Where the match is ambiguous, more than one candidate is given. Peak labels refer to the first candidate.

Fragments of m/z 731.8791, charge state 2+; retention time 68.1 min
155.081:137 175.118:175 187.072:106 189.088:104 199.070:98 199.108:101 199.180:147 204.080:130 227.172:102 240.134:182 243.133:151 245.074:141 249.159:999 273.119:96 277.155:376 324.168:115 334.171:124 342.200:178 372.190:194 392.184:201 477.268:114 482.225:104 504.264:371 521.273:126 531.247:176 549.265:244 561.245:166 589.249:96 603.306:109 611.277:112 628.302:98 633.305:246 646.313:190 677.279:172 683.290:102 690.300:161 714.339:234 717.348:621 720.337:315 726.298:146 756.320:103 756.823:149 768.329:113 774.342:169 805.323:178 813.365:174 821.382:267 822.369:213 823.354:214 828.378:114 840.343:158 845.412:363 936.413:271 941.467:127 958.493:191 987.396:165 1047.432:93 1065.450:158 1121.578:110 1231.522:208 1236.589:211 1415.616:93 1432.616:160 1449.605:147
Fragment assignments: y6 = 717.348, y7 = 845.412, y10 = 1236.589, y8 = 958.493, b3 = 342.200, y1 = 175.118, a2 = 199.180, y8-17 = 941.467, y7-17 = 828.378, y9 = 1121.578, b2 = 227.172
Call: ILDYIQPSTQER
Estimated probability: 0.99
Molecular formula: C64H103N17O22
Precursor error: -1.9 ppm
Explained intensity: 20%
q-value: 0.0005
Organism: Cricetulus griseus
Measured neutral mass: 1461.744 Da
Residues the ladder does not order: P7-E11

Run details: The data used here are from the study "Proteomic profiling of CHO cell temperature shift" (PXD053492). The sample under study is from Cricetulus griseus. Proteins were digested with trypsin. Mass spectrometer: Orbitrap Eclipse. Fragmentation method: HCD.